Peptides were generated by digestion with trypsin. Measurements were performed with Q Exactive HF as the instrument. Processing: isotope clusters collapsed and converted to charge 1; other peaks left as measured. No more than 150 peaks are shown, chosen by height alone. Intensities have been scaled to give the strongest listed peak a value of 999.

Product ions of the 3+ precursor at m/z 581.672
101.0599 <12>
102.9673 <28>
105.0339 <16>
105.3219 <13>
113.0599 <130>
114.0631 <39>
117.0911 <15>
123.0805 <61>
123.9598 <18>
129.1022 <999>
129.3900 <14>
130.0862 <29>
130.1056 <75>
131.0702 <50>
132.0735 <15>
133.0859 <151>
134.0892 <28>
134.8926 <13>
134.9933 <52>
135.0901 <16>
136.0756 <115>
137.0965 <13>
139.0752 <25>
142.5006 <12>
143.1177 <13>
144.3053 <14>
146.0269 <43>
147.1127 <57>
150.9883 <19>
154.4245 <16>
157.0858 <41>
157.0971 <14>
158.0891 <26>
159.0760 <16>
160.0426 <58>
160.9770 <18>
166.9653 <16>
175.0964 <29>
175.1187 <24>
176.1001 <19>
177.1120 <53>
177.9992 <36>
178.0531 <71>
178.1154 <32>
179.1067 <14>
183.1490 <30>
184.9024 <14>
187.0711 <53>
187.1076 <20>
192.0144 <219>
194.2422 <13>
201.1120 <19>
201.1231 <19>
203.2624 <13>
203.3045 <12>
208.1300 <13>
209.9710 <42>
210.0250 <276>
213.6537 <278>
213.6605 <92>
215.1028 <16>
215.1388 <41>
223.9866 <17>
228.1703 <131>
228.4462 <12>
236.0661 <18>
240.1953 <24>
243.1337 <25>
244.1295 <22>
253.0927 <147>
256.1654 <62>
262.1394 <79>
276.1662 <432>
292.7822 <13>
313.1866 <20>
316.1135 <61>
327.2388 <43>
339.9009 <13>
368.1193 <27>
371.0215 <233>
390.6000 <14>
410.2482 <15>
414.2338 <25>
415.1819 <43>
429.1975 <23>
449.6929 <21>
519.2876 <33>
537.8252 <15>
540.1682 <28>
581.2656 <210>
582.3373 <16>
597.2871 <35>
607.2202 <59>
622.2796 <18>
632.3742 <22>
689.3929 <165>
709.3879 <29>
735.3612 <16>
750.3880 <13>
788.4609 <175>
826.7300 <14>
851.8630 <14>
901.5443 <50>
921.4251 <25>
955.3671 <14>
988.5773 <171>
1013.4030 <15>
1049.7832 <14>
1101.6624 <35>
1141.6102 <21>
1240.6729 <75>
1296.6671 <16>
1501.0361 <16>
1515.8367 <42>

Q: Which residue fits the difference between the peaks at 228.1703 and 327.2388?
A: The spacing comes out at 99.0685. That corresponds to valine (V), residue mass 99.0684.

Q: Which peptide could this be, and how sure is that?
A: VKVGEEISIVGIKDTR
Match probability: 0.99

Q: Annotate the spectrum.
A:
276.1662  y2
788.4609  y7
988.5773  y9
689.3929  y6
228.1703  b2
316.1135  int GEE
901.5443  y8
415.1819  int VGEE
327.2388  b3
1515.8367  y14
1101.6624  y10
519.2876  y4
414.2338  int KVGE
175.1187  y1
429.1975  int GEEI
632.3742  y5

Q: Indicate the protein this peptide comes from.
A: Elongation factor Tu (tuf, P74227), residues 237 to 252.

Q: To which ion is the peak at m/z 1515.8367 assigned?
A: The ion y14 accounts for m/z 1515.8367: the last 14 residues (VGEEISIVGIKDTR), charge 1+.

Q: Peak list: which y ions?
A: y1, y2, y4, y5, y6, y7, y8, y9, y10 and y14.